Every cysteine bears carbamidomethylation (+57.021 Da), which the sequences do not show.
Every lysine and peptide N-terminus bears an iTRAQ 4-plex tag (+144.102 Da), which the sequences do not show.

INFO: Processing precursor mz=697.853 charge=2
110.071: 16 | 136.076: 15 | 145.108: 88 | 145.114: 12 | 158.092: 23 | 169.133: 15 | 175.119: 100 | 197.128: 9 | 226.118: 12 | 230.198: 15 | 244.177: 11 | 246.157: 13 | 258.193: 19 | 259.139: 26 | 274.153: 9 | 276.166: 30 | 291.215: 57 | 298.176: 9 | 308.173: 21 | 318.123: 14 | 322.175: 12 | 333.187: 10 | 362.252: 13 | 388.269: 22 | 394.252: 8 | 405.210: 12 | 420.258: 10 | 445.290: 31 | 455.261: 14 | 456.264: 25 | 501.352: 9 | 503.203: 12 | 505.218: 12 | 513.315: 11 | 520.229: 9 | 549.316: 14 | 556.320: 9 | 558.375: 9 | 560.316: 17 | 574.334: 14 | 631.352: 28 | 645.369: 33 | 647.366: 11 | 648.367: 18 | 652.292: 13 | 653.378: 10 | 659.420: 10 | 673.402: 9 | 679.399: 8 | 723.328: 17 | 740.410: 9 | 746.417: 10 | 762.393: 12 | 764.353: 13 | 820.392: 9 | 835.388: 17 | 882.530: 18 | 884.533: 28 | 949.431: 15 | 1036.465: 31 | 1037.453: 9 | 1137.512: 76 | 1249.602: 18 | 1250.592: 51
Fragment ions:
- 175.119: y1 +R
- 520.229: y4 +NAC
- 764.353: y6 +MI
- 835.388: y7 +A
- 949.431: y8 +N
- 1036.465: y9 +S
- 1137.512: y10 +T
- 258.193: b1 +I
- 560.316: b4 +TSN
- 631.352: b5 +A
- 762.393: b6 +M
- 158.092: y1-NH3
- 318.123: y2-NH3
- 503.203: y4-NH3
- 230.198: a1
- 145.108: tag ion
Proposed peptide: ITSNAMINACR
Chance of being right: 0.99
Modified residues: only the fixed ones; Monoisotopic mass: 1393.6928 Da; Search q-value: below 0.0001; Neutral mass: 1393.691 Da; Order taken from the database: N8-C10

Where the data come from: The sample originates from Mus musculus. Experimental condition: material: sperm; itraq mix: Cmtm4 knockout and wild type. The proteins were cleaved with trypsin. Instrument: Q Exactive.